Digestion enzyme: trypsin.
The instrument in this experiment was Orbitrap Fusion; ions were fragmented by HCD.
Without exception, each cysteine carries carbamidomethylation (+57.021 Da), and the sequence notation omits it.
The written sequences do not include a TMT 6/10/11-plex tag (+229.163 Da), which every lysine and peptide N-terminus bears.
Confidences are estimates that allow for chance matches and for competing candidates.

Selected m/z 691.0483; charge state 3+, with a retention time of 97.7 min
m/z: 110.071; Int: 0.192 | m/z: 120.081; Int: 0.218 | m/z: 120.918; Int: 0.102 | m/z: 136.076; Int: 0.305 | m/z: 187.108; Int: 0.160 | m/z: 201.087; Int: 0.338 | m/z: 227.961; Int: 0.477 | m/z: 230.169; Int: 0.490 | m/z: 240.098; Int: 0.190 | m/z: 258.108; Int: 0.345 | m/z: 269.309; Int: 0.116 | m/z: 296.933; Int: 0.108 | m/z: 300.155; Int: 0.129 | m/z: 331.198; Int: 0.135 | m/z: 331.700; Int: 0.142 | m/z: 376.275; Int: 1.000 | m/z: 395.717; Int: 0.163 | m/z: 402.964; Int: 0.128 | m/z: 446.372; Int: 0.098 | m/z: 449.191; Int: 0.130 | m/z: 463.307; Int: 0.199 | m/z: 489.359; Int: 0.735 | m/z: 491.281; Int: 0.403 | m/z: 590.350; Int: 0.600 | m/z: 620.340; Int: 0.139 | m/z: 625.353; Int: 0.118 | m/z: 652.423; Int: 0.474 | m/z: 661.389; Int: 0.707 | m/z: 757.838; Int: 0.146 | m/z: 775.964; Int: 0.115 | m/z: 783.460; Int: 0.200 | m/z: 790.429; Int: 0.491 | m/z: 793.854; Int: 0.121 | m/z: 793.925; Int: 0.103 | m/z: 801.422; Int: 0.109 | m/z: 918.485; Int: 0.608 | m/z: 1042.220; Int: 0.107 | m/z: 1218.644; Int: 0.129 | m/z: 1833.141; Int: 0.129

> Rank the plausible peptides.
NFVAEQIADAMYLK (confidence 99%)

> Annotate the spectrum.
120.081 imm. F
136.076 imm. Y
201.087 int. AE
230.169 whole tag
240.098 int. EQ-H2O
258.108 int. EQ
300.155 int. VAE
376.275 y1+
489.359 y2+
491.281 b2+
590.350 b3+
652.423 y3+
661.389 b4+
783.460 y4+
790.429 b5+
918.485 b6+

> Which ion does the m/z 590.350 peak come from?
The peak at m/z 590.350 is the ion b3+, which here means the first 3 residues (NFV), charge 1+.

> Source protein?
Torsin-like protein (Torsin, O77277), residues 115 to 128; the same sequence is also encoded elsewhere (other genes: 1).

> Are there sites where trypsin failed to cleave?
Missed sites: 0.

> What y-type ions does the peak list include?
y1, y2, y3 and y4.